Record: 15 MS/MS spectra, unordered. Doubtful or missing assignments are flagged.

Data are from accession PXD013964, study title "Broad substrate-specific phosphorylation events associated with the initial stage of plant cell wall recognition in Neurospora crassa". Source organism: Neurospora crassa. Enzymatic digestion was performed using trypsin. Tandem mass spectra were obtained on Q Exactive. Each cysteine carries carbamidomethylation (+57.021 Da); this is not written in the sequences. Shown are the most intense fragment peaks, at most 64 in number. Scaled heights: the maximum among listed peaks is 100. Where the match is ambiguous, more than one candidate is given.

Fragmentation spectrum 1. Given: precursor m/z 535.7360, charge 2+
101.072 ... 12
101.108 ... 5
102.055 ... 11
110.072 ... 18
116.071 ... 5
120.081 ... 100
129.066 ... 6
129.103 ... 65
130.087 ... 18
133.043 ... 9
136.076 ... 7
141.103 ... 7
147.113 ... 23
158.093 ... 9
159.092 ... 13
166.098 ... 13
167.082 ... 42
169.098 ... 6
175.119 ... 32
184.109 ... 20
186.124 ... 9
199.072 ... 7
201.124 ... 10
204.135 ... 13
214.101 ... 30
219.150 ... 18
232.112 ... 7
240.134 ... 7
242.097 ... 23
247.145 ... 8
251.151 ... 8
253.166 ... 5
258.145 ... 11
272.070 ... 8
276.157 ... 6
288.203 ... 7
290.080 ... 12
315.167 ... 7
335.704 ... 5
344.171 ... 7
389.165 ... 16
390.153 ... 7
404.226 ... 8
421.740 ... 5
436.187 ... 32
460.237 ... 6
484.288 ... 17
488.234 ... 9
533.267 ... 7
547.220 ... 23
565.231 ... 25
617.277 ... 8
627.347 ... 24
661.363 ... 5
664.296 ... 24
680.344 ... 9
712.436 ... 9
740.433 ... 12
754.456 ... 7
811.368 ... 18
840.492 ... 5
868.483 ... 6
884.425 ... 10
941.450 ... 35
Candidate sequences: {"QMFVECEK": 0.99}
Assigned peaks:
101.072,a1
101.108,K immonium
102.055,E immonium
120.081,F immonium
129.103,y1-H2O
130.087,y1-NH3
133.043,C(cam) immonium
147.113,y1
232.112,a2
242.097,b2-H2O
258.145,y2-H2O
276.157,y2
389.165,b3-H2O
390.153,b3-NH3
436.187,y3
488.234,b4-H2O
547.220,y4-H2O
565.231,y4
617.277,b5-H2O
664.296,y5
811.368,y6

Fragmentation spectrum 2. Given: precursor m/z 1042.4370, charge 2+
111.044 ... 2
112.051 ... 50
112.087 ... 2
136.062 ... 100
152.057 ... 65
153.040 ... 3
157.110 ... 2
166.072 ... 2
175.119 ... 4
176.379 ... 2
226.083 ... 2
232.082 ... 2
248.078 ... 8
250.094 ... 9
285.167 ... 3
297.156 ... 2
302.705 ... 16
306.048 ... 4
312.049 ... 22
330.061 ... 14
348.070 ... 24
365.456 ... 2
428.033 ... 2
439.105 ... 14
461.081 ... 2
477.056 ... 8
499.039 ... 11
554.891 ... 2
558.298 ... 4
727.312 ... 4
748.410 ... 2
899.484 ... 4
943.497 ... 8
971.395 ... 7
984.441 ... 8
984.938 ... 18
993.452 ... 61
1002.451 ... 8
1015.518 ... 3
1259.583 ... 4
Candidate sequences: {"RQGSNS[Phospho]DEDENLTPAQSR": 0.55, "RQGS[Phospho]NSDEDENLTPAQSR": 0.35}
Assigned peaks, taking the likeliest candidate:
112.087,R-NH3 immonium
157.110,y1-H2O
175.119,y1
285.167,b2
558.298,y5
727.312,b7-H3PO4
993.452,p-H3PO4(2+)
1015.518,y9
1259.583,y11

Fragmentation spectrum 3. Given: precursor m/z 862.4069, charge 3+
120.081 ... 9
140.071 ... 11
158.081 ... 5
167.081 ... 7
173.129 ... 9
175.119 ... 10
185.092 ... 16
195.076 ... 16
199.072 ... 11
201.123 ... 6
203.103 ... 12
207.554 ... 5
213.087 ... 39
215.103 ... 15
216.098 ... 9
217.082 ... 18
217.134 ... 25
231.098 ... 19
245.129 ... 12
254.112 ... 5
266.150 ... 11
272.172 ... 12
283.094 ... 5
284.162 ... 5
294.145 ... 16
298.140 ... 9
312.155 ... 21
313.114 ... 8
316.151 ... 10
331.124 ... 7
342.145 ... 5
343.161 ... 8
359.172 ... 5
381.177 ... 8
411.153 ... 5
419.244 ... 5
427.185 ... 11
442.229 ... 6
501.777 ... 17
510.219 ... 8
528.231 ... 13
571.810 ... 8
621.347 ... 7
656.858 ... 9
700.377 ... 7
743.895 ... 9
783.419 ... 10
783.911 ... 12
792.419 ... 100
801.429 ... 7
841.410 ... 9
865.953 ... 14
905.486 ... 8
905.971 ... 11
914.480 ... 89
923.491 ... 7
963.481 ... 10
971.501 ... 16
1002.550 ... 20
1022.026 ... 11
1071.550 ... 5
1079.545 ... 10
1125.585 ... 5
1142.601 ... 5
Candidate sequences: {"ETVDTNPFPSSAVAS[Phospho]PTTAGRFPR": 0.99}
Assigned peaks:
120.081,F immonium
167.081,internal PS-H2O
173.129,internal TV-CO
175.119,y1
185.092,internal PS
199.072,internal DT-H2O
201.123,internal TV
203.103,a2
213.087,b2-H2O
215.103,internal VD
216.098,internal TN
217.082,internal DT
217.134,internal PF-CO
231.098,b2
245.129,internal PF
272.172,y2
298.140,internal TVD-H2O
312.155,b3-H2O
313.114,internal DTN-H2O
316.151,internal TVD
331.124,internal DTN
343.161,internal PSSA
359.172,internal NPF
419.244,y3
427.185,b4-H2O
442.229,internal PSSAV
501.777,y9(2+)
528.231,b5-H2O
571.810,y11-H3PO4(2+)
621.347,y12-H3PO4(2+)
656.858,y13-H3PO4(2+)
700.377,y14-H3PO4(2+)
743.895,y15-H3PO4(2+)
792.419,y16-H3PO4(2+)
841.410,y16(2+)
865.953,y17-H3PO4(2+)
905.486,y8
914.480,y18-H3PO4(2+)
963.481,y18(2+)
971.501,y19-H3PO4(2+)
1002.550,y9
1022.026,y20-H3PO4(2+)
1079.545,y21-H3PO4(2+)
1142.601,y11-H3PO4

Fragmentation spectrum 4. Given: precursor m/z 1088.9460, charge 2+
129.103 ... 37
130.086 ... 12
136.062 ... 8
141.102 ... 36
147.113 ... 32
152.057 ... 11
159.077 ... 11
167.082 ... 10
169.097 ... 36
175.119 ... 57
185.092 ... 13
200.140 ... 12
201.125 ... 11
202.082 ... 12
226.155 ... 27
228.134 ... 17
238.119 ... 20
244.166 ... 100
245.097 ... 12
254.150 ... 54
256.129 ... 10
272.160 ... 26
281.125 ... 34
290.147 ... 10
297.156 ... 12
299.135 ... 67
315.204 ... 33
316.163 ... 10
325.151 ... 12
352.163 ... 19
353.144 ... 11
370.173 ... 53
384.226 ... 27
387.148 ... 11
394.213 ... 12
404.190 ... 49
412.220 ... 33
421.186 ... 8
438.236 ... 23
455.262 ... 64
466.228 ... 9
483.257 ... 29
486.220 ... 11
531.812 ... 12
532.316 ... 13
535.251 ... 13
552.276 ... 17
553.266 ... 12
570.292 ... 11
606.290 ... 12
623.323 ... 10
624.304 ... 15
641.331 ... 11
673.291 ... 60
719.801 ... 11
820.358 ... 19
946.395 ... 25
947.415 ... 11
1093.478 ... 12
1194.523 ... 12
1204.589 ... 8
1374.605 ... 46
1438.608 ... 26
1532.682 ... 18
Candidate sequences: {"APSNISAPM[Oxidation]TFGS[Phospho]FPGDNDR": 0.90}
Assigned peaks:
141.102,a2
159.077,internal SA
167.082,internal PS-H2O
169.097,b2
175.119,y1
185.092,internal PS
201.125,internal IS
202.082,internal SN
228.134,a3
238.119,b3-H2O
245.097,internal PM[Oxidation]
254.150,internal ISA-H2O
256.129,b3
272.160,internal ISA
281.125,internal PSN-H2O
290.147,y2
299.135,internal PSN
352.163,b4-H2O
353.144,b4-NH3
370.173,b4
404.190,y3
412.220,internal PSNI
455.262,a5
466.228,b5-NH3
483.257,b5
552.276,b6-H2O
553.266,b6-NH3
570.292,b6
623.323,b7-H2O
624.304,b7-NH3
641.331,b7
673.291,y6
719.801,y13-H3PO4(2+)
820.358,y7
946.395,y9-H3PO4
1093.478,y10-H3PO4
1194.523,y11-H3PO4
1438.608,y13-H3PO4

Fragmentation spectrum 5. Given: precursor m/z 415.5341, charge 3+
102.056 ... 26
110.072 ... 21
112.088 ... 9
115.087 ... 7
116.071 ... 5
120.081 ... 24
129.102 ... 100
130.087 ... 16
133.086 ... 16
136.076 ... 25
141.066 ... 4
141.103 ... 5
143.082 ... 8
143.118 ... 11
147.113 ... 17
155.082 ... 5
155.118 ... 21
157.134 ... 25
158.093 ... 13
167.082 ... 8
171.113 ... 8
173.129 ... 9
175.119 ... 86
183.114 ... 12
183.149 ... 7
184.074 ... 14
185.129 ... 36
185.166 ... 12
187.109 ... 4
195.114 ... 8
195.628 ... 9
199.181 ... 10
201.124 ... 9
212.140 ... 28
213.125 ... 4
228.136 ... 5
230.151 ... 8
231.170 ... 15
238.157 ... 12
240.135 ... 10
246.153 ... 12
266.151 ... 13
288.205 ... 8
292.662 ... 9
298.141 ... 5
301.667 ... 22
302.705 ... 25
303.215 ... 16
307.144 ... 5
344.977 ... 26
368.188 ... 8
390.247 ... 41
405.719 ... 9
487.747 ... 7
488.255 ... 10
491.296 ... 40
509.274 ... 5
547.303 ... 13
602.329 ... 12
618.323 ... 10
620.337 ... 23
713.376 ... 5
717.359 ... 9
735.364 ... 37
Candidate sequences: {"KTS[Phospho]IDETSKR": 0.95, "KT[Phospho]SIDETSKR": 0.05}
Assigned peaks, taking the likeliest candidate:
102.056,E immonium
112.088,R-NH3 immonium
158.093,y1-NH3
175.119,y1
195.628,y3(2+)
212.140,b2-H2O
213.125,b2-NH3
230.151,b2
246.153,y4(2+)
301.667,y5-H2O(2+)
303.215,y2
368.188,y6(2+)
390.247,y3
491.296,y4
602.329,y5-H2O
620.337,y5
717.359,y6-H2O
735.364,y6

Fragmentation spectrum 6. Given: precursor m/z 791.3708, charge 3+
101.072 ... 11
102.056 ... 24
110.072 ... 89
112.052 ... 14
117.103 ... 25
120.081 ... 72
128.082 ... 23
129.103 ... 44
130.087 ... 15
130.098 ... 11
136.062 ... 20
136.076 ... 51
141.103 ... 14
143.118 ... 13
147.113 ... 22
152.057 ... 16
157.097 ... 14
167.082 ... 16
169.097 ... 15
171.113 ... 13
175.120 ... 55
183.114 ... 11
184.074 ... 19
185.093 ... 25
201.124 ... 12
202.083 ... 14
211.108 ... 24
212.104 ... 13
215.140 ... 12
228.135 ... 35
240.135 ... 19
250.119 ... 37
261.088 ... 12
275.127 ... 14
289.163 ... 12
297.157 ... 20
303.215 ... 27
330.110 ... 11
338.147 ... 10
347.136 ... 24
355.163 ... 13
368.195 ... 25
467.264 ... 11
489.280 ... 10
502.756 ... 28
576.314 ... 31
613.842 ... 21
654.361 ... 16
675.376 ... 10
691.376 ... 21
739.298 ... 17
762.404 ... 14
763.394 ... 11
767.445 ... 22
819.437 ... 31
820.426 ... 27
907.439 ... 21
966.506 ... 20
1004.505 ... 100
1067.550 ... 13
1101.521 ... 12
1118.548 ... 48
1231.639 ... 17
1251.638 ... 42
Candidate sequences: {"VQS[Phospho]AVDFSNLLNPSESTAEKR": 0.60, "VQSAVDFS[Phospho]NLLNPSESTAEKR": 0.25}
Assigned peaks, taking the likeliest candidate:
101.072,Q immonium
102.056,E immonium
120.081,F immonium
175.120,y1
211.108,b2-NH3
228.135,b2
297.157,b3-H3PO4
303.215,y2
368.195,b4-H3PO4
467.264,b5-H3PO4
502.756,y9(2+)
691.376,y6
820.426,y7
1004.505,y9
1101.521,y10-NH3
1118.548,y10
1231.639,y11

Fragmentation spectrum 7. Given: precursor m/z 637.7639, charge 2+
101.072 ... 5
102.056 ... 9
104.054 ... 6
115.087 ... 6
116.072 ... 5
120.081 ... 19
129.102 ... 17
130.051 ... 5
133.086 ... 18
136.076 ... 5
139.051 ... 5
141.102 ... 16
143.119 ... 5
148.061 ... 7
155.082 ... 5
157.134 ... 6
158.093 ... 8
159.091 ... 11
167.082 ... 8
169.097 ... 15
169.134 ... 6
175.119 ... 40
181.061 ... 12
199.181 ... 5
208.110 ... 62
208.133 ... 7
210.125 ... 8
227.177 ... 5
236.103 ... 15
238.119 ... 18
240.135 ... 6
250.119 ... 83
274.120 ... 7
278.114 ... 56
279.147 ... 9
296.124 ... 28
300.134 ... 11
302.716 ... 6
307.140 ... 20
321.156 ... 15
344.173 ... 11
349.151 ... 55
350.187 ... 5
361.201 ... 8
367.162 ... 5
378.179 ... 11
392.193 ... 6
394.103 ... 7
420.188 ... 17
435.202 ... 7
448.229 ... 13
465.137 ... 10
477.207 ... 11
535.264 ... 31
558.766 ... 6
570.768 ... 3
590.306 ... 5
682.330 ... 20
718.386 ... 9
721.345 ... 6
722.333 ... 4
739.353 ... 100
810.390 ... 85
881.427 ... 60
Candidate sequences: {"[Acetyl]-SS[Phospho]PAAGFSSWR": 0.90, "[Acetyl]-S[Phospho]SPAAGFSSWR": 0.05}
Assigned peaks, taking the likeliest candidate:
102.056,a1
120.081,F immonium
130.051,b1
141.102,internal PA-CO
158.093,y1-NH3
159.091,W immonium
169.097,internal PA
175.119,y1
240.135,internal PAA
274.120,internal SW
296.124,b3-H3PO4
344.173,y2-NH3
361.201,y2
367.162,b4-H3PO4
394.103,b3
448.229,y3
465.137,b4
535.264,y4
682.330,y5
721.345,y6-H2O
722.333,y6-NH3
739.353,y6
810.390,y7
881.427,y8

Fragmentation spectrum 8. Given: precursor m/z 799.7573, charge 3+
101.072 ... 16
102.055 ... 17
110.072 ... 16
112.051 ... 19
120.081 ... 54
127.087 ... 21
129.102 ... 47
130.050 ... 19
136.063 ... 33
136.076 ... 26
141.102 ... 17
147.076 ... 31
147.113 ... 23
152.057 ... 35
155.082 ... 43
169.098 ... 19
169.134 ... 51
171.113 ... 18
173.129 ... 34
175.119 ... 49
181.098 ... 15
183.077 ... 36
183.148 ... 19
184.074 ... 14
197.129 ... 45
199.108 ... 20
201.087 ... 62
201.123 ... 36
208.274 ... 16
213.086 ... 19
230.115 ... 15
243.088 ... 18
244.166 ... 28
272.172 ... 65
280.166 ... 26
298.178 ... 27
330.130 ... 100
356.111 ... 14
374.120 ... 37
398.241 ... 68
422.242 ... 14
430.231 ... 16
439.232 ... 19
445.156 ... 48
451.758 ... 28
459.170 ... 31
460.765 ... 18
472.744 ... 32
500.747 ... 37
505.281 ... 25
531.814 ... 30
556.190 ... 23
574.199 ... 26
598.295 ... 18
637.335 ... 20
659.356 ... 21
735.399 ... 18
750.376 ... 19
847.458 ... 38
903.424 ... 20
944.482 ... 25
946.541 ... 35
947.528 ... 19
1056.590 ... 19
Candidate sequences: {"VPLPTPNGAVPVTPGPPVQT[Phospho]PGPK": 0.90}
Assigned peaks:
101.072,Q immonium
129.102,y1-H2O
147.113,y1
169.134,a2
197.129,b2
244.166,y2
280.166,internal PVT-H2O
298.178,internal PVT
398.241,y4
422.242,internal PPVQ
439.232,internal PNGAV
451.758,y9-H3PO4(2+)
500.747,y9(2+)
946.541,b10
1056.590,y11-H3PO4

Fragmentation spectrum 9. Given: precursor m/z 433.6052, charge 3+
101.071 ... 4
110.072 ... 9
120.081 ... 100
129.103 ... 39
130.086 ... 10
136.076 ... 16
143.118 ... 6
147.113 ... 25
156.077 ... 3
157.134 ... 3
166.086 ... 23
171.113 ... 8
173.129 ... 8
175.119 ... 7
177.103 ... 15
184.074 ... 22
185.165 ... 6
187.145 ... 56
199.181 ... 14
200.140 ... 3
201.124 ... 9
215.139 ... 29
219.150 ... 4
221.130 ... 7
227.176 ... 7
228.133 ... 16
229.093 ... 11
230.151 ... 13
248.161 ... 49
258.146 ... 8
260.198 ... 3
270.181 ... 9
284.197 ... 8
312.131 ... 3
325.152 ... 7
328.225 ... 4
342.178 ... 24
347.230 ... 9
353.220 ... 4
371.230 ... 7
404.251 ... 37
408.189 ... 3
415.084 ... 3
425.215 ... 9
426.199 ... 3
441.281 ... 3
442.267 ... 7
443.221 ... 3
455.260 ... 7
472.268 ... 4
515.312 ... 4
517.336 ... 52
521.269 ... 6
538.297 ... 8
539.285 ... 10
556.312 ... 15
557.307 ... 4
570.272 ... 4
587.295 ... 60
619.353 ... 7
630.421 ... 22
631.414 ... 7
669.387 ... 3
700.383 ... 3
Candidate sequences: {"TIINNLIIGVTK": 0.99}
Assigned peaks:
129.103,y1-H2O
130.086,y1-NH3
147.113,y1
187.145,a2
215.139,b2
230.151,y2-H2O
248.161,y2
258.146,internal GVT
270.181,internal IGV
284.197,internal IIG
328.225,b3
342.178,internal INN
347.230,y3
371.230,internal IGVT
404.251,y4
442.267,b4
455.260,internal IINN
517.336,y5
538.297,b5-H2O
539.285,b5-NH3
556.312,b5
630.421,y6

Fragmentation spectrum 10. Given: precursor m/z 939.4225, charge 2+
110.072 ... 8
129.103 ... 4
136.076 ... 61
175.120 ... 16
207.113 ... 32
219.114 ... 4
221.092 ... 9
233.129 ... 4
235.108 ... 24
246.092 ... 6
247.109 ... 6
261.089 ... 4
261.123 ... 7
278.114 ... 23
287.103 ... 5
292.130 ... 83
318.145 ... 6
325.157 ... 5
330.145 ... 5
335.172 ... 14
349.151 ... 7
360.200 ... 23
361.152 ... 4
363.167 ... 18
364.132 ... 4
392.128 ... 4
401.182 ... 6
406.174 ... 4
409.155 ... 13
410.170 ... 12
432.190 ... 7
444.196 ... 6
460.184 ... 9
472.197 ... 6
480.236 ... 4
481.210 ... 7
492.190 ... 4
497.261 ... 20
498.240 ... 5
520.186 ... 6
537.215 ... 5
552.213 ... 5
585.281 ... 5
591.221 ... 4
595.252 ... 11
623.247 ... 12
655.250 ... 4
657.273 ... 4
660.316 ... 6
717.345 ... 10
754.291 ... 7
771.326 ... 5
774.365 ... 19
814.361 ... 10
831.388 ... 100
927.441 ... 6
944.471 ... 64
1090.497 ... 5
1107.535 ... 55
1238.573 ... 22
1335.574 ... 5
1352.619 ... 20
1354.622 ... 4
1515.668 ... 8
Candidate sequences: {"AYGAYNMYLGGGYHGQR": 0.99}
Assigned peaks:
110.072,H immonium
136.076,Y immonium
175.120,y1
207.113,a2
221.092,internal YG
235.108,b2
246.092,internal NM
278.114,internal YN
292.130,b3
335.172,a4
349.151,internal AYN
360.200,y3
363.167,b4
406.174,internal GAYN
409.155,internal YNM
480.236,y4-NH3
497.261,y4
623.247,b6-NH3
660.316,y5
717.345,y6
754.291,b7-NH3
774.365,y7
814.361,y8-NH3
831.388,y8
927.441,y9-NH3
944.471,y9
1107.535,y10
1238.573,y11
1352.619,y12

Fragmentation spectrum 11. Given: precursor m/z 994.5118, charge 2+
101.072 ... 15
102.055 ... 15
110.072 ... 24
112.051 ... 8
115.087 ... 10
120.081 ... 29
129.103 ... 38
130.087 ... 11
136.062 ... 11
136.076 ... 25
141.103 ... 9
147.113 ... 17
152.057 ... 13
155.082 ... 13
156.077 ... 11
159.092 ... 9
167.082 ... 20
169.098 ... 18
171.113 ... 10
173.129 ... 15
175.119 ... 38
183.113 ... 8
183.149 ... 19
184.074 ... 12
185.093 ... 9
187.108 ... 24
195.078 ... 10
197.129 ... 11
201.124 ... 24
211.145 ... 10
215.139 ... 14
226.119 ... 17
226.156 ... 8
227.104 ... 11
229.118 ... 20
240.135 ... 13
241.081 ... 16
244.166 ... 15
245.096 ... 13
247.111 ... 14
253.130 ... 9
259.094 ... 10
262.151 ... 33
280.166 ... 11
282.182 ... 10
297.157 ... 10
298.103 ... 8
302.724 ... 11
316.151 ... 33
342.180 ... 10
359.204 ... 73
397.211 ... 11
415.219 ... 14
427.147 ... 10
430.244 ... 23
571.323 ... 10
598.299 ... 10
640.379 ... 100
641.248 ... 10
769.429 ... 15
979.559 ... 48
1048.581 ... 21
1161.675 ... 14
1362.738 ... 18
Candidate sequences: {"VSIDLSNLS[Phospho]PIEPLAPSR": 0.99}
Assigned peaks:
102.055,E immonium
167.082,internal PS-H2O
169.098,b2-H2O
173.129,internal SI-CO
175.119,y1
183.113,internal SI-H2O
183.149,internal PI-CO
185.093,internal PS
187.108,b2
201.124,internal SI
211.145,internal PI
227.104,internal EP
229.118,internal ID
262.151,y2
282.182,b3-H2O
316.151,internal SID
342.180,y3-NH3
359.204,y3
397.211,b4-H2O
415.219,b4
430.244,y4
640.379,y6
769.429,y7
979.559,y9
1048.581,y10-H3PO4
1161.675,y11-H3PO4
1362.738,y13-H3PO4

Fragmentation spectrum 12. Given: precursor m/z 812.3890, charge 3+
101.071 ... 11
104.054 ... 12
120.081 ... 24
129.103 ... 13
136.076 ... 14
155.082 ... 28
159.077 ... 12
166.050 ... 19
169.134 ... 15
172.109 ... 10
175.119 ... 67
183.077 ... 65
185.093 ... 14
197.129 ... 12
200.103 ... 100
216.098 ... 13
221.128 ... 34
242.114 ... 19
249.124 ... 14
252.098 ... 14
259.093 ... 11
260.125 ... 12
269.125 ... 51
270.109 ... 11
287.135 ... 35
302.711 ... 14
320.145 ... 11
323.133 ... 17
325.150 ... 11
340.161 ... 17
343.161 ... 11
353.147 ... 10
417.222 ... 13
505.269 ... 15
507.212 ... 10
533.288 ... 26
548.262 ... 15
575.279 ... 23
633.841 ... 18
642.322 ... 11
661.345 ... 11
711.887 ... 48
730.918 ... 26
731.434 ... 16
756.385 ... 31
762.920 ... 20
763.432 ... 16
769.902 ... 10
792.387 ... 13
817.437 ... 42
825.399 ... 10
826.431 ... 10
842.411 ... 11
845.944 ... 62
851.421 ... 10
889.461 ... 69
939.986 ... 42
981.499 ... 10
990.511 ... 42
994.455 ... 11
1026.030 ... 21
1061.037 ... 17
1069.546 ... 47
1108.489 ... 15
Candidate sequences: {"AQSATTSGPNGVSGLPRPGS[Phospho]GMGLR": 0.98}
Assigned peaks:
101.071,Q immonium
104.054,M immonium
155.082,internal GP
159.077,internal SA
172.109,a2
175.119,y1
183.077,b2-NH3
200.103,b2
216.098,internal QS
242.114,internal SGP
260.125,internal SAT
269.125,b3-H2O
270.109,b3-NH3
287.135,b3
340.161,b4-H2O
343.161,internal TSGP
505.269,y10-H3PO4(2+)
533.288,y5
633.841,y13-H3PO4(2+)
711.887,y15-H3PO4(2+)
756.385,y8-H3PO4
817.437,y17-H3PO4(2+)
845.944,y18-H3PO4(2+)
889.461,y19-H3PO4(2+)
939.986,y20-H3PO4(2+)
990.511,y21-H3PO4(2+)
1026.030,y22-H3PO4(2+)
1069.546,y23-H3PO4(2+)

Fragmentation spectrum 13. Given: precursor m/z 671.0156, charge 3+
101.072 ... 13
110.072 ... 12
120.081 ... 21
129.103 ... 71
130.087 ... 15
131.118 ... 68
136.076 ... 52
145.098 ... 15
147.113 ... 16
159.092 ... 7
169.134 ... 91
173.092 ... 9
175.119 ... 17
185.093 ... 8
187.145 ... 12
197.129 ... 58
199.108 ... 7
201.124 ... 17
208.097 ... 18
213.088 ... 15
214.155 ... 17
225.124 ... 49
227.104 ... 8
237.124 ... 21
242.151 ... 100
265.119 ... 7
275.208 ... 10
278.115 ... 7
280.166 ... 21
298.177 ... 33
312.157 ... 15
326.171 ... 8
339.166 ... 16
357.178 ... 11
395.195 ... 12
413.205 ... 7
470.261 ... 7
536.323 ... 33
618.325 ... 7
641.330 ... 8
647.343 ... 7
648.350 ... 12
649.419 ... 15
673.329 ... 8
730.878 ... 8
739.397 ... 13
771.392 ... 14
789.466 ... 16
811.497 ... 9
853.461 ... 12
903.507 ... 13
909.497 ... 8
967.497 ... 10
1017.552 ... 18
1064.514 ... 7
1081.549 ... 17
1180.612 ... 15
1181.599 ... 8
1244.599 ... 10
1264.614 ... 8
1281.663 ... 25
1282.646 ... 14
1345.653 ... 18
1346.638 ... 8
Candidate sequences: {"IQLDPVTYNNGM[Oxidation]IGGFKK": 0.99}
Assigned peaks:
101.072,Q immonium
120.081,F immonium
129.103,y1-H2O
130.087,y1-NH3
136.076,Y immonium
147.113,y1
214.155,a2
225.124,b2-NH3
242.151,b2
275.208,y2
280.166,internal PVT-H2O
298.177,internal PVT
312.157,internal DPV
326.171,internal LDP
357.178,internal QLD
413.205,internal DPVT
470.261,b4
536.323,y5
641.330,y12-CH4SO(2+)
673.329,y12(2+)
739.397,y14-CH4SO(2+)
771.392,y14(2+)
789.466,y8-CH4SO
853.461,y8
903.507,y9-CH4SO
967.497,y9
1017.552,y10-CH4SO
1064.514,y10-NH3
1081.549,y10
1180.612,y11-CH4SO
1244.599,y11
1281.663,y12-CH4SO
1345.653,y12

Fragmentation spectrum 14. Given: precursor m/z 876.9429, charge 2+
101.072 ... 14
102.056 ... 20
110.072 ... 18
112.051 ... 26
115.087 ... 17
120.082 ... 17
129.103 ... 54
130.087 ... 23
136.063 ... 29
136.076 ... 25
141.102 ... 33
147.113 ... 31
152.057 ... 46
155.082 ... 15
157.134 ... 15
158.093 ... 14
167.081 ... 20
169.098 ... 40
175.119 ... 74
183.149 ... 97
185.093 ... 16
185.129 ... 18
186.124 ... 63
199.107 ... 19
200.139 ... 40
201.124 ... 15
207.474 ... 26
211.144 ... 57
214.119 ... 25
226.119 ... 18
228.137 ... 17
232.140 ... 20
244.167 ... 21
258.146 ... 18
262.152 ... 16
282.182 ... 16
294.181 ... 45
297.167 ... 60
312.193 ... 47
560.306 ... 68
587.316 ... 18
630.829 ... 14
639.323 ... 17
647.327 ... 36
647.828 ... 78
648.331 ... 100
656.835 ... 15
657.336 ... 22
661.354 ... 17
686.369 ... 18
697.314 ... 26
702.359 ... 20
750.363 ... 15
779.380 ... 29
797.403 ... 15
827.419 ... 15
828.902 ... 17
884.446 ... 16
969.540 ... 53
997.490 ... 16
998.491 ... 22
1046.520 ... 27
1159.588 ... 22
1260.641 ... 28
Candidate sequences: {"LAPLTIS[Phospho]TTNTPSTQK": 0.70, "LAPLTIST[Phospho]TNTPSTQK": 0.20, "LAPLTISTT[Phospho]NTPSTQK": 0.05}
Assigned peaks, taking the likeliest candidate:
101.072,Q immonium
129.103,y1-H2O
130.087,y1-NH3
147.113,y1
157.134,a2
185.129,b2
258.146,y2-NH3
282.182,b3
560.306,y5
630.829,y12-H3PO4(2+)
661.354,y6
1046.520,y10-H3PO4
1159.588,y11-H3PO4
1260.641,y12-H3PO4

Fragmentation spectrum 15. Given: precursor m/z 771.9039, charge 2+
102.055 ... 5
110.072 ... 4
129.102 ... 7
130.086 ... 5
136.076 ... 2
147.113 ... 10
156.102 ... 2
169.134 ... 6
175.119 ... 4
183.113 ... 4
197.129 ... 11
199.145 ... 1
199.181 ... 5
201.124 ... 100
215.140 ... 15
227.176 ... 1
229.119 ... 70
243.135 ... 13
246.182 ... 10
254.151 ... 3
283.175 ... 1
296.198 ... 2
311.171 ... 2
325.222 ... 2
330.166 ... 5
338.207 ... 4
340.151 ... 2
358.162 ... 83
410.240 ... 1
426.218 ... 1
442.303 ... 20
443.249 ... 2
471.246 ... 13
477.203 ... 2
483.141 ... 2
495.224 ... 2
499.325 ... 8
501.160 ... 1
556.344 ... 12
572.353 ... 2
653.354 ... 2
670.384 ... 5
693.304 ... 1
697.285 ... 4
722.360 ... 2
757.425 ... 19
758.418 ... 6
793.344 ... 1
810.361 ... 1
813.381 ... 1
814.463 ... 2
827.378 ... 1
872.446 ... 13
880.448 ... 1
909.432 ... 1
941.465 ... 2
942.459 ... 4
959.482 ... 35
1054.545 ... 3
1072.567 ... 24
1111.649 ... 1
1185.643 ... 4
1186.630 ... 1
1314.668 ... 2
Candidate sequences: {"DIEILSDSNGGPVVK": 0.99}
Assigned peaks:
102.055,E immonium
129.102,y1-H2O
130.086,y1-NH3
147.113,y1
169.134,internal PV-CO
197.129,internal PV
199.145,internal VV
199.181,internal IL-CO
201.124,a2
215.140,internal IE-CO
227.176,internal IL
229.119,b2
243.135,internal IE
246.182,y2
254.151,internal GPV
296.198,internal PVV
311.171,internal GGPV
330.166,a3
340.151,b3-H2O
358.162,b3
442.303,y4
443.249,a4
471.246,b4
499.325,y5
556.344,y6
653.354,b6-H2O
670.384,y7
757.425,y8
872.446,y9
941.465,y10-H2O
942.459,y10-NH3
959.482,y10
1072.567,y11
1185.643,y12